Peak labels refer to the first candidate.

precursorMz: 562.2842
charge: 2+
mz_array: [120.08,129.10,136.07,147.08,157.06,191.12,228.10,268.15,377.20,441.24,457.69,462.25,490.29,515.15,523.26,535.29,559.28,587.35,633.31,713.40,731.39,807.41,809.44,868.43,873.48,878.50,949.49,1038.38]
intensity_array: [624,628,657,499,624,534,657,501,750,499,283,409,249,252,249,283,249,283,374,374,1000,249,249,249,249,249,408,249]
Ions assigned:
mz,ion
377.20,y3
490.29,y4
587.35,y5
731.39,y7
949.49,y9
157.06,b2-H2O
228.10,b3-H2O
147.08,a2
120.08,imm. F
Candidate peptides: {"SSAFGSPITEK": "near certain, 99%"}
Neutral mass: 1122.554 Da
Cleavage: one end was not made by the enzyme

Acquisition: This one is from Klebsiella pneumoniae. Conditions of this sample: extract: phosphopeptide enrichment. The proteins underwent trypsin digestion. Data were collected on TripleTOF 5600.